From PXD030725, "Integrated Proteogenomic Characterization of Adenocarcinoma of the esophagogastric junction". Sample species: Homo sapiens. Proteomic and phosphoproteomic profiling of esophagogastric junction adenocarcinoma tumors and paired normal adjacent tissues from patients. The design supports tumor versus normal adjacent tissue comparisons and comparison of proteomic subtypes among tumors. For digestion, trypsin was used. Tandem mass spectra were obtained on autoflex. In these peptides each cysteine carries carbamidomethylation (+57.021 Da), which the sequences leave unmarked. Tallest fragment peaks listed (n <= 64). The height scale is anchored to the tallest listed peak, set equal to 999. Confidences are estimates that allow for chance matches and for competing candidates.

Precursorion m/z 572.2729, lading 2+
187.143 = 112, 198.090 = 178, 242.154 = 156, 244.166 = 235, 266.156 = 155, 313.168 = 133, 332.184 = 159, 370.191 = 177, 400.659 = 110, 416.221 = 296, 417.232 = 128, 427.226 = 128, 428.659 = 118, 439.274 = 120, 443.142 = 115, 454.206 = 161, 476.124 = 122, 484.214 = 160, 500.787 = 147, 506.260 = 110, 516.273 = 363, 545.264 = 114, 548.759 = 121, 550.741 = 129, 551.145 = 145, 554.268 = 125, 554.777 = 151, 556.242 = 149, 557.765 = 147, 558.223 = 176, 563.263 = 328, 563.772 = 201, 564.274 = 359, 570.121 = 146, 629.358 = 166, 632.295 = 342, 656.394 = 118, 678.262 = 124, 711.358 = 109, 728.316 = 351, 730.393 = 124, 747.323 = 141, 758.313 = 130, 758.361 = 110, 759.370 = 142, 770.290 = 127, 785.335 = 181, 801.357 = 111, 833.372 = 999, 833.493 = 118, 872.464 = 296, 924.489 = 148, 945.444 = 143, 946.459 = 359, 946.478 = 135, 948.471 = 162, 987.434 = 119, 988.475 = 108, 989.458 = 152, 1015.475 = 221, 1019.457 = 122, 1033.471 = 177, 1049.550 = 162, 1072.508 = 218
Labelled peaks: 416.221 -> y_4, 545.264 -> y_5, 632.295 -> y_6, 833.372 -> y_8, 946.459 -> y_9, 1015.475 -> y_10, 198.090 -> b_2, 728.316 -> b_7, 563.263 -> prec-18^2+
Sequence: QS(-18.01)ISNSESGPR
ID confidence: 90%
Modifications: dehydration on S2 | Elemental formula: C45H74N16O19 | Mass error: -0.3 ppm | Intensity explained: 27% | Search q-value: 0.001 | Protein: NADPH oxidase 2 (CYBB, P04839) | Residues: 549-559 | Protein's organism: Homo sapiens | Residues whose order the peaks leave open: S4-N5, S8-R11